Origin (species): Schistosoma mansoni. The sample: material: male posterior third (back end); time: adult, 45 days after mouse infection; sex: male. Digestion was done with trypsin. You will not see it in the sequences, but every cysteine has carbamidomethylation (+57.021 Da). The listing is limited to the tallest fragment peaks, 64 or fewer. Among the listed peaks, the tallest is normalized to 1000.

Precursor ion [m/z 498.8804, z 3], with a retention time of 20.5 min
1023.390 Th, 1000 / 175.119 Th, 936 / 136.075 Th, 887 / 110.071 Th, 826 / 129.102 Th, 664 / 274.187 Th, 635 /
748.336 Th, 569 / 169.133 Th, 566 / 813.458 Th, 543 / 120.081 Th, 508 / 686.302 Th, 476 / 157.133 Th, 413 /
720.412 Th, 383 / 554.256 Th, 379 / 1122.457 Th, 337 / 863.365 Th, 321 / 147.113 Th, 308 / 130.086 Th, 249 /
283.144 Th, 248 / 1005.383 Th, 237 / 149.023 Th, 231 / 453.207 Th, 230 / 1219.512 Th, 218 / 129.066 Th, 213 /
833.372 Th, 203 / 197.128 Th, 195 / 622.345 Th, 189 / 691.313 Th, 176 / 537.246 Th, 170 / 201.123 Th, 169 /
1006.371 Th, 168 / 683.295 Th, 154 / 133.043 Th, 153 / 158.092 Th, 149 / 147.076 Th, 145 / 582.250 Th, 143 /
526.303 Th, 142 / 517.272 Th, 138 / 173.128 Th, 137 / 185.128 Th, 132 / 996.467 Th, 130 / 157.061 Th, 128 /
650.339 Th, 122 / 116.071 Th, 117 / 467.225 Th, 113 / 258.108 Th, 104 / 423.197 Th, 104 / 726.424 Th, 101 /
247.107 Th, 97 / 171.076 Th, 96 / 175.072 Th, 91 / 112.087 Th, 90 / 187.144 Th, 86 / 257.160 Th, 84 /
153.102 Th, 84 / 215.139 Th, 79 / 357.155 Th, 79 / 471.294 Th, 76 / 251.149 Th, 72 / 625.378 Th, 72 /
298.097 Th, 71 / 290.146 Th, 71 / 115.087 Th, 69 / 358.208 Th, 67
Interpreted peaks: 175.119 y1, 467.225 y3, 554.256 y4, 691.313 y5, 748.336 y6, 863.365 y7, 1023.390 y8, 1122.457 y9, 1219.512 y10, 175.072 b2, 158.092 y1-NH3, 1005.383 y8-H2O, 1006.371 y8-NH3, 157.061 b2-H2O, 258.108 b3-H2O, 147.076 a2, 169.133 int. PV-CO, 197.128 int. PV, 110.071 H immonium, 112.087 R-NH3 immonium, 133.043 C(cam) immonium, 136.075 Y immonium
Likeliest peptide: SSTPVCN[Deamidated]GHSYER
ID confidence: 0.99
Mods: deamidation on N7
Calculated mass: 1493.6205 Da
Precursor error: -0.8 ppm
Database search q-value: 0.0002